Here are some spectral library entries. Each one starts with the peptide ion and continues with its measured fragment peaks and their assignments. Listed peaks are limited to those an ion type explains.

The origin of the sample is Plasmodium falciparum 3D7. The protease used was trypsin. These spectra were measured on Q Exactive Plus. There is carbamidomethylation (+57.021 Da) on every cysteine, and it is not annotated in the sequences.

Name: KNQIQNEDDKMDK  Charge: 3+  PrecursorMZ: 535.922
```
x=1105.456 | abundance=8 | label=y9-NH3
x=994.418 | abundance=18 | label=y8
x=977.389 | abundance=8 | label=y8-NH3
x=880.372 | abundance=10 | label=y7
x=751.331 | abundance=25 | label=y6
x=739.335 | abundance=8 | label=y12^2+
x=636.306 | abundance=14 | label=y5
x=612.346 | abundance=8 | label=b5
x=595.325 | abundance=8 | label=b5-NH3
x=553.226 | abundance=8 | label=y9-NH3^2+
x=530.248 | abundance=18 | label=precursor-NH3^3+
x=521.275 | abundance=11 | label=y4
x=467.264 | abundance=12 | label=b4-NH3
x=393.181 | abundance=18 | label=y3
x=371.205 | abundance=16 | label=b3
x=356.192 | abundance=9 | label=int. NQI
x=354.177 | abundance=16 | label=b3-NH3
x=318.655 | abundance=9 | label=y5^2+
x=262.140 | abundance=15 | label=y2
x=243.109 | abundance=22 | label=int. NQ
x=226.119 | abundance=14 | label=b2-NH3
x=147.113 | abundance=30 | label=y1
x=130.087 | abundance=22 | label=y1-NH3
x=129.103 | abundance=100 | label=y1-H2O
x=102.055 | abundance=17 | label=immonium E
x=101.072 | abundance=24 | label=immonium Q
```
Est. probability: 99%